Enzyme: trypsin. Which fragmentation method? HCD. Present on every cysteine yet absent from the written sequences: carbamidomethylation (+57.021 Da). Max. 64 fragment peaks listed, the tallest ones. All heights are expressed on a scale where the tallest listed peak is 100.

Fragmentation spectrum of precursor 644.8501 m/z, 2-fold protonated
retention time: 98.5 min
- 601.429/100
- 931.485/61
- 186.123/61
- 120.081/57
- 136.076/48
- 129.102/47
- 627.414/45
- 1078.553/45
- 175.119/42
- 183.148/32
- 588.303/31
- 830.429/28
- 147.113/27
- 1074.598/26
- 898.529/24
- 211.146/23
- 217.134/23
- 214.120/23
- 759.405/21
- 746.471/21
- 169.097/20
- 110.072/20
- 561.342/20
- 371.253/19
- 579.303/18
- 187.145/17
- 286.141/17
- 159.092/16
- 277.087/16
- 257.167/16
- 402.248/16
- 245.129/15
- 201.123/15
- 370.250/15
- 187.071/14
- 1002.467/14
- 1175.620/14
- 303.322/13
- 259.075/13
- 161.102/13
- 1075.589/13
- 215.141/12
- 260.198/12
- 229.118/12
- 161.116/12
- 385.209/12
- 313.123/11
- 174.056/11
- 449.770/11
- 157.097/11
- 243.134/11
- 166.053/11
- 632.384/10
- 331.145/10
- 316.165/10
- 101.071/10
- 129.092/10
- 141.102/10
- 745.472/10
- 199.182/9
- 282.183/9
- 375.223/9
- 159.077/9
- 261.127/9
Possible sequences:
1. LPFTADELNIR | 0.99
Chemical formula: C58H93N15O18; Calculated mass: 1287.6823 Da; Matched intensity: 29%; Bonds covered: 7 of 10; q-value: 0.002; Measured neutral mass: 1287.686 Da; Residues whose order the peaks leave open: D6-L8, N9-I10
Assignments: {"120.081": "imm(F)", "175.119": "y1", "183.148": "a2", "211.146": "b2", "402.248": "y3", "579.303": "y10-H2O²⁺", "588.303": "y10²⁺", "759.405": "y6", "830.429": "y7", "931.485": "y8", "1078.553": "y9", "1175.620": "y10"}